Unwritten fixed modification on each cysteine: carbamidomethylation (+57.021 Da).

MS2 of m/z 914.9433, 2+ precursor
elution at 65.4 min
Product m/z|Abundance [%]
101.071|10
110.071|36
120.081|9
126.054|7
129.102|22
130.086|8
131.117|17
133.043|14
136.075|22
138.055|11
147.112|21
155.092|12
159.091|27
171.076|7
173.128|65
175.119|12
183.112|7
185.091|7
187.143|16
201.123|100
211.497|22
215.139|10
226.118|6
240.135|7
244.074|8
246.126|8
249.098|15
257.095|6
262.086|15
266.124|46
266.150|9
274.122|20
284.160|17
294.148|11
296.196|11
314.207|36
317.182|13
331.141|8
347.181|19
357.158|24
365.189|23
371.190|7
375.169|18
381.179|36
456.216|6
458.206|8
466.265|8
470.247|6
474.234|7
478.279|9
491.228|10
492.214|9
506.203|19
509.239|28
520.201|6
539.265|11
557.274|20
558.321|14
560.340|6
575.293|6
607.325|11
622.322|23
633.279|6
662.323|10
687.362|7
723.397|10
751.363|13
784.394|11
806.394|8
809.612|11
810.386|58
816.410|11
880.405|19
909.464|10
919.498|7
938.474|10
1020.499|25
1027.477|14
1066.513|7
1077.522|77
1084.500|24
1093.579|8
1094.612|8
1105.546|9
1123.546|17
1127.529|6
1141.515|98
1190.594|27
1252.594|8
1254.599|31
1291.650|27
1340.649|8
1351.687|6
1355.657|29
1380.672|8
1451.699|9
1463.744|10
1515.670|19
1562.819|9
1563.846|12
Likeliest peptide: TVLCTLGGFEELQSM[Oxidation]K (99%)
Chemical formula: C78H129N19O27S2 | Cleavages seen: 14 of 15 | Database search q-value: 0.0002 | Precursor neutral mass: 1827.872 Da | Residues whose order the peaks leave open: T1-V2
Peaks accounted for: 101.071 [imm(Q)] | 120.081 [imm(F)] | 129.102 [y1-H2O] | 130.086 [y1-NH3] | 133.043 [imm(C(cam))] | 147.112 [y1] | 173.128 [a2] | 183.112 [b2-H2O] | 187.143 [int(TL-CO)] | 201.123 [b2] | 215.139 [int(TL)] | 244.074 [int(CT-H2O)] | 246.126 [int(LC-CO)] | 262.086 [int(CT)] | 274.122 [int(LC)] | 294.148 [y2] | 296.196 [b3-H2O] | 314.207 [b3] | 317.182 [y3-CH4SO] | 357.158 [int(LCT-H2O)] | 371.190 [int(ELQ)] | 375.169 [int(LCT)] | 381.179 [y3] | 474.234 [b4] | 491.228 [y4-H2O] | 492.214 [y4-NH3] | 509.239 [y4] | 557.274 [b5-H2O] | 558.321 [y5-CH4SO] | 622.322 [y5] | 687.362 [y6-CH4SO] | 751.363 [y6] | 784.394 [b8-H2O] | 816.410 [y7-CH4SO] | 880.405 [y7] | 1020.499 [y9-CH4SO] | 1027.477 [y8] | 1077.522 [y10-CH4SO] | 1084.500 [y9] | 1141.515 [y10] | 1190.594 [y11-CH4SO] | 1254.599 [y11] | 1291.650 [y12-CH4SO] | 1355.657 [y12] | 1451.699 [y13-CH4SO] | 1515.670 [y13]

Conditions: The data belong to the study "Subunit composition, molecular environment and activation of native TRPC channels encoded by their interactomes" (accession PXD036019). Species in the dataset: Mus musculus and Rattus norvegicus. Conditions of this sample: material: brain plasma membrane-enriched fraction; genotype: TRPC1 knockout; treatment: affinity purification with anti-TRPC1 antibodies (1A+1B); extract: solubilised in ComplexioLyte CL-91. The protease here was trypsin.